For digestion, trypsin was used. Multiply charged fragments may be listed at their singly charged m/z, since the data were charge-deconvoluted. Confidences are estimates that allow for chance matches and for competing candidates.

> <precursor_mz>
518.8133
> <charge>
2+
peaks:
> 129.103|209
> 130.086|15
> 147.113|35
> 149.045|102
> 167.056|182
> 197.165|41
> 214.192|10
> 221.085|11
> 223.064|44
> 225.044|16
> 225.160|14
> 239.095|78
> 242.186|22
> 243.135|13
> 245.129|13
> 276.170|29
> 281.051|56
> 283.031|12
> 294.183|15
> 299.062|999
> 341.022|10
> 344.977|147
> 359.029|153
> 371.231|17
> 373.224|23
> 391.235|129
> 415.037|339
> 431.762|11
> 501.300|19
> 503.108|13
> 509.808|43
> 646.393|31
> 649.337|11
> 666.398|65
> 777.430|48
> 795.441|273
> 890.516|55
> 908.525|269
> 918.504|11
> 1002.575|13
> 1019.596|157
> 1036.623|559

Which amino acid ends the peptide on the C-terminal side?
Lysine, K.

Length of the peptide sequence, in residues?
Residue count: 8.

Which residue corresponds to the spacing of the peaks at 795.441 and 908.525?
The observed gap, 113.084, agrees with the residue mass of leucine or isoleucine (L/I), 113.084.

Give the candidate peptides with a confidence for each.
KIEFKPFK
Confidence in the match: secure
Runners-up: nothing close

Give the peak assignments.
147.11 y1, 294.18 y2, 391.24 y3, 666.40 y5, 795.44 y6, 908.53 y7, 242.19 b2, 371.23 b3, 646.39 b5, 890.52 b7, 129.10 y1-H2O, 130.09 y1-NH3, 276.17 y2-H2O, 373.22 y3-H2O, 777.43 y6-H2O, 225.16 b2-NH3, 214.19 a2, 509.81 prec-H2O++, 1036.62 prec